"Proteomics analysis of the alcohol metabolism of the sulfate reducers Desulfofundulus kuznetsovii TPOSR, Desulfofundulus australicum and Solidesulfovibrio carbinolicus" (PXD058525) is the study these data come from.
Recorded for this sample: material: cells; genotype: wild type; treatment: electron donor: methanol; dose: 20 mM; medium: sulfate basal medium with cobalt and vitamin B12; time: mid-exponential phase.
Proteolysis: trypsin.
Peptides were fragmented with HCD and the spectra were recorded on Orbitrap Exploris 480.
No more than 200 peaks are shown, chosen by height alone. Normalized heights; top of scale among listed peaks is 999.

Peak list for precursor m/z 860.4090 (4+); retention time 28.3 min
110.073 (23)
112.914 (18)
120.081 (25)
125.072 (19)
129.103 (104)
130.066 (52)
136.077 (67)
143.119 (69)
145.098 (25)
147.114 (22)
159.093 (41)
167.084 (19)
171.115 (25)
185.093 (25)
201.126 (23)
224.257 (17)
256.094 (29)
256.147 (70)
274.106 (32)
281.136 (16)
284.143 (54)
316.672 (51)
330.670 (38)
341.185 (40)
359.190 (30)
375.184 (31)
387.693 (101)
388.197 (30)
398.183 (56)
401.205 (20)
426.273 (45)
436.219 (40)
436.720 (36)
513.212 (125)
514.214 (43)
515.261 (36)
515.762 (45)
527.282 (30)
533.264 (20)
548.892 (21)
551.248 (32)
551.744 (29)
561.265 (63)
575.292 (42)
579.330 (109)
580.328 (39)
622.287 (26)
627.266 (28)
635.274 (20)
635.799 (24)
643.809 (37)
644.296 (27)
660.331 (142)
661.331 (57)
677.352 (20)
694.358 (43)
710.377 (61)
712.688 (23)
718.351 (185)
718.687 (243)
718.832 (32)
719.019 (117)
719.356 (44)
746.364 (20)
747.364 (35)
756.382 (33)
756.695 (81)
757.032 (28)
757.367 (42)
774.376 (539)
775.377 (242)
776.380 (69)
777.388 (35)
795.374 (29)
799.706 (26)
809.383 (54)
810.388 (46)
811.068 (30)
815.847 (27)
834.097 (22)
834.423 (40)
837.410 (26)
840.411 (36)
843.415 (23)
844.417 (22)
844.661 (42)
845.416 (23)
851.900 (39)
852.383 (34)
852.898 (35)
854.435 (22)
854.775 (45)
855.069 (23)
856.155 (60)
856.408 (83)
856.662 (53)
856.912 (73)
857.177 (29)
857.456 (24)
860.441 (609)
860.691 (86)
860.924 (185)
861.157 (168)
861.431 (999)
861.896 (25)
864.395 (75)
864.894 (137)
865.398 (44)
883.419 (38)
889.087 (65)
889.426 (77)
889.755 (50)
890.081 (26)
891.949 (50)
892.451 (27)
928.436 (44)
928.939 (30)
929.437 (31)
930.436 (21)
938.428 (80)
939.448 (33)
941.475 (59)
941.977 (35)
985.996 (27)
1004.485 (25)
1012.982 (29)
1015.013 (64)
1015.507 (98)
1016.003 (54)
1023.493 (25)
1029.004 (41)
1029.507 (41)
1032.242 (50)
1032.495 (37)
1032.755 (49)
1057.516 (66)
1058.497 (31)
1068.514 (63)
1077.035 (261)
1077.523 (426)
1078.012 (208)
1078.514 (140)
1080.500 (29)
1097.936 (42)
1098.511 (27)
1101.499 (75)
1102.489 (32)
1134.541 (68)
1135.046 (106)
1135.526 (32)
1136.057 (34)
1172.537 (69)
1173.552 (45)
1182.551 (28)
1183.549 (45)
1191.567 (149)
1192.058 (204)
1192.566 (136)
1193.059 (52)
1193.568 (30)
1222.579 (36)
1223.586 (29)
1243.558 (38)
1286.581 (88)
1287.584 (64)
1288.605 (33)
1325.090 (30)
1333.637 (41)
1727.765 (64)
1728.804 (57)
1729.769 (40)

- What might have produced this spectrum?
  RAM(ox)WVNPWNDPSIKPHSYAAYEDDFREK, very high, 99%

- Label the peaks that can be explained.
  147.114 y1 +K, 579.330 y4 +FRE, 694.358 y5 +D, 809.383 y6 +D, 938.428 y7 +E, 1101.499 y8 +Y, 551.248 y8²⁺, 1172.537 y9 +A, 1243.558 y10 +A, 622.287 y10²⁺, 1727.765 y14, 864.395 y14²⁺, 928.436 y15²⁺ +K, 1077.035 y18²⁺ +PSI, 718.351 y18³⁺, 1134.541 y19²⁺ +D, 756.695 y19³⁺, 1191.567 y20²⁺ +N, 889.087 y22³⁺ +PW, 375.184 b3 +RAM(ox), 561.265 b4 +W, 281.136 b4²⁺, 660.331 b5 +V, 330.670 b5²⁺, 774.376 b6 +N, 387.693 b6²⁺, 436.219 b7²⁺ +P, 1057.516 b8 +W, 1286.581 b10 +ND, 756.382 b19³⁺, 129.103 y1-H2O, 130.066 y2-NH3²⁺, 1068.514 y18-NH3²⁺, 1182.551 y20-H2O²⁺, 710.377 b6-CH4SO, 1222.579 b10-CH4SO, 635.274 b10-NH3²⁺, 856.155 parent-NH3⁴⁺, 167.084 internal PS-H2O, 185.093 internal PS, 201.126 internal SI, 256.147 internal PW-CO, 284.143 internal PW, 398.183 internal NPW, 426.273 internal PSIK, 513.212 internal PWND, 110.073 imm. H, 120.081 imm. F, 136.077 imm. Y, 159.093 imm. W, 388.197 b6²⁺ 13C, 436.720 b7²⁺ 13C, 514.214 internal PWND 13C, 551.744 y8²⁺ 13C, 661.331 b5 13C, 718.687 y18³⁺ 13C, 719.019 y18³⁺ 13C2, 719.356 y18³⁺ 13C3, 757.032 y19³⁺ 13C, 757.367 y19³⁺ 13C2, 775.377 b6 13C, 776.380 b6 13C2, 777.388 b6 13C3, 810.388 y6 13C, 856.408 parent-NH3⁴⁺ 13C, 856.662 parent-NH3⁴⁺ 13C2, 856.912 parent-NH3⁴⁺ 13C3, 864.894 y14²⁺ 13C, 865.398 y14²⁺ 13C2, 889.426 y22³⁺ 13C, 889.755 y22³⁺ 13C2, 928.939 y15²⁺ 13C, 929.437 y15²⁺ 13C2, 1135.046 y19²⁺ 13C, 1192.058 y20²⁺ 13C, 1192.566 y20²⁺ 13C2, 1193.059 y20²⁺ 13C3, 1223.586 b10-CH4SO 13C, 1287.584 b10 13C

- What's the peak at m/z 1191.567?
  Peak at m/z 1191.567, assigned y20²⁺: the last 20 residues (NDPSIKPHSYAAYEDDFREK), charge 2+.